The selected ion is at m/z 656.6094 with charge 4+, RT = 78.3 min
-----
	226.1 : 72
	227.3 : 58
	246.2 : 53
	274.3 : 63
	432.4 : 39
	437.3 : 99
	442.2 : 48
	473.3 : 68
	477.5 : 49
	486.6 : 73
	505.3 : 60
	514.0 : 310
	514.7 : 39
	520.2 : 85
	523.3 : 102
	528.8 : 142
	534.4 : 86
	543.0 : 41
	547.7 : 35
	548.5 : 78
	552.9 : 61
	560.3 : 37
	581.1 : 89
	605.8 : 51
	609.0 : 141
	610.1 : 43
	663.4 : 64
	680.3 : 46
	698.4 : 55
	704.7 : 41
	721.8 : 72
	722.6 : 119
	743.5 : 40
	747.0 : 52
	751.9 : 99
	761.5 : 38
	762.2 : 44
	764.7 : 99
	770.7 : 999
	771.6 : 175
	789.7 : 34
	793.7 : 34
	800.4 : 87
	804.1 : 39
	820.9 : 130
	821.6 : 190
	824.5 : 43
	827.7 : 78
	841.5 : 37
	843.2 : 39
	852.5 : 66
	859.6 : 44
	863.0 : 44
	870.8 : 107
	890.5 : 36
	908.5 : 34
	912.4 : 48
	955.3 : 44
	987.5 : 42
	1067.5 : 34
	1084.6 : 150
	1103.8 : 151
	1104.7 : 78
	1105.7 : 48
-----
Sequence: PQTDKQIC(+57.02)IPPELPELLKQFTK
Reliability: 0.99
Alternatives: nothing close
PTMs: carbamidomethylation on C8
Monoisotopic mass: 2622.4091 Da
Organism: Sus scrofa
Order taken from the database: P1-Q2, T3-D4, K5-Q6, I7-I9, P10-E12, P14-L16, L17-K18, Q19-K22
Explained peaks:
mz,ion
226.1,b2+
442.2,b4+
505.3,y4-H2O+
514.0,y13+++
523.3,y4+
609.0,y10++
698.4,b6+
751.9,b13-H2O++
764.7,y6+
770.7,y13++
800.4,y20+++ or b14-H2O++
859.6,y7-H2O+
1084.6,b9+
1103.8,y9+
1104.7,y9+ isotope

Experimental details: The sample comes from Sus scrofa domesticus. SDS protein extraction, SDS-PAGE (4-20%) cut into 20 bands, in-gel digestion, C18 zip-tip cleanup; nanoLC (PepMap C18 50 cm, 90 min gradient) on LTQ Orbitrap Velos, positive DDA top-20 CID. Experimental condition: strain: Pietrain; material: epididymal spermatozoa; health: mature fertile; fraction: gel band 14; extract: SDS extraction, SDS-PAGE in-gel tryptic digest. Proteins were cut into peptides with trypsin. Fragmentation by CID; spectra measured on LTQ Orbitrap Velos. Expect fragment mass errors of up to 0.5 m/z.